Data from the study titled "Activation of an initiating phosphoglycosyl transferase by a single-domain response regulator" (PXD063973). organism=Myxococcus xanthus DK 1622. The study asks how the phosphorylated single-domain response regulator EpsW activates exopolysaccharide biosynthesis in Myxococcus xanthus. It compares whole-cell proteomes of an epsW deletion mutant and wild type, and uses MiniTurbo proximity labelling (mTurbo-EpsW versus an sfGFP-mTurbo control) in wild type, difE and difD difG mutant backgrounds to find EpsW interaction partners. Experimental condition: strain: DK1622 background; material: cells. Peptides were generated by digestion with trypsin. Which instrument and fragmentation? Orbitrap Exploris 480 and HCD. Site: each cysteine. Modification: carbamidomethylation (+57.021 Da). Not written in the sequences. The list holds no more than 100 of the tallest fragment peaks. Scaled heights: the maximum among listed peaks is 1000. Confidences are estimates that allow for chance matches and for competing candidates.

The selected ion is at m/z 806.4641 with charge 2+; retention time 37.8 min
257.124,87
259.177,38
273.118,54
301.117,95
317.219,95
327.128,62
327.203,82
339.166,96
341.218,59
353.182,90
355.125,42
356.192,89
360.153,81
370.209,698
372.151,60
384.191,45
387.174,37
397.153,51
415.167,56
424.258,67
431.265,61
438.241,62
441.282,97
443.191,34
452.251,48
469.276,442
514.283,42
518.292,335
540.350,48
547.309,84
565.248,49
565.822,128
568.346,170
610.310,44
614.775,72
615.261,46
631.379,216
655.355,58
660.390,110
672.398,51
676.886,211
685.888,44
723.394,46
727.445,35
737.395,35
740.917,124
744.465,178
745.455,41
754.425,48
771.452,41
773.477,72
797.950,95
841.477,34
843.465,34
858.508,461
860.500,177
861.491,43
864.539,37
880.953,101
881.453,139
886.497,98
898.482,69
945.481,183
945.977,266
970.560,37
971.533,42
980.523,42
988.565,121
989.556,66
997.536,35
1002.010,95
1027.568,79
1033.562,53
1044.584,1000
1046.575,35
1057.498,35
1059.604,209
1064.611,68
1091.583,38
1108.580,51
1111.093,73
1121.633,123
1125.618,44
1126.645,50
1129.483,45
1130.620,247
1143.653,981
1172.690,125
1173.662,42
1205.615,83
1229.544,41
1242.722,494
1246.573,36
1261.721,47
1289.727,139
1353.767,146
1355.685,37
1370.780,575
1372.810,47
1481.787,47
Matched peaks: y3 +AVK 317.219, y4 +N 431.265, y5 +S 518.292, y6 +L 631.379, y7 +L 744.465, y8 +N 858.508, y9 +W 1044.584, y10 +V 1143.653, y11 +V 1242.722, y12 +Q 1370.780, y12²⁺ 685.888, b3 +LQQ 370.209, b4 +V 469.276, b5 +V 568.346, b6 +W 754.425, y8-NH3 841.477, y9-NH3²⁺ 514.283, y12-H2O²⁺ 676.886, y13-H2O²⁺ 740.917, b3-NH3 353.182, b4-NH3 452.251, b6-NH3 737.395, a4 441.282, a5 540.350, precursor-NH3²⁺ 797.950, QQ internal 257.124, SNA internal 273.118, QVV internal 327.203, NLL internal 341.218, QQV internal 356.192
Leading candidate: LQQVVWNLLSNAVK
Estimated probability: 99%
Also possible: nothing close
Protein's organism: Myxococcus xanthus
Observed mass: 1610.914 Da
Residues the ladder does not order: L1-Q2, A12-K14
Probably mixed in: VVLARPLDAEGPAPFDVVDVLAR, charge 3, m/z 807.12; its peaks: y8 886.497, y9 1033.562, b10 1064.611, b11 1121.633, y10 1130.620, b13 1289.727